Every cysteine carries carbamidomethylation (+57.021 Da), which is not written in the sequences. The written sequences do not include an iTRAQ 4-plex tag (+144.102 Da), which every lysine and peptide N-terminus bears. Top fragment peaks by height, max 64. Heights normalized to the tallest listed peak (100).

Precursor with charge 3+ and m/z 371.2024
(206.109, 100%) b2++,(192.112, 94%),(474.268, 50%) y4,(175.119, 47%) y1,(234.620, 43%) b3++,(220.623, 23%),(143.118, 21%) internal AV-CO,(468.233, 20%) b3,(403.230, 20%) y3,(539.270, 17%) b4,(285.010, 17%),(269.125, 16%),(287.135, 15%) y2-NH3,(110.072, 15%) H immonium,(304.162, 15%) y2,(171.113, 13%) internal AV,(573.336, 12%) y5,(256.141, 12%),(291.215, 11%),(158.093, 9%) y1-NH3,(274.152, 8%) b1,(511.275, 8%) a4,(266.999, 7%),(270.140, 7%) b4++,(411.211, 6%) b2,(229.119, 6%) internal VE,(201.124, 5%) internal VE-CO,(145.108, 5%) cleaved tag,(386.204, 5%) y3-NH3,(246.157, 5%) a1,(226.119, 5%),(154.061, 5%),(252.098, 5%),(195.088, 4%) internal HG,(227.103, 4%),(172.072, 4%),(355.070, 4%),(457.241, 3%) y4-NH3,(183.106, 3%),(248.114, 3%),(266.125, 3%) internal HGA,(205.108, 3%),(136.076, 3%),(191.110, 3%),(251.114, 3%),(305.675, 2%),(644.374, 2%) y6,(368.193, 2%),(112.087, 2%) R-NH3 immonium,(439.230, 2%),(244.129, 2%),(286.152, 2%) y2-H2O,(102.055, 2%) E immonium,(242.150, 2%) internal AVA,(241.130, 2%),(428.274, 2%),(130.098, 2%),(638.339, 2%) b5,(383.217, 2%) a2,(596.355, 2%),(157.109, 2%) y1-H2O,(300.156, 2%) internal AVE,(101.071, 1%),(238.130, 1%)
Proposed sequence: EHGAVAVER
Confidence: 0.99
Modified residues: only the fixed ones | Precursor mass error: -4.5 ppm | Backbone bonds with an ion: 8 of 8 | Source protein: NSFL1 cofactor p47 (Nsfl1c, Q9CZ44) | Location: 128-136 | Observed mass: 1110.585 Da | Order not shown by the fragments: none

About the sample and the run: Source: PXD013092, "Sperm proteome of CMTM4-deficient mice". This sample is of Mus musculus origin. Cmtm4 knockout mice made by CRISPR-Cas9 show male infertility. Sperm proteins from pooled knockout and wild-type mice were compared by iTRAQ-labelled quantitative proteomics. Sample conditions: material: sperm; itraq mix: Cmtm4 knockout and wild type. Cleavage enzyme: trypsin. Spectrometer: Q Exactive.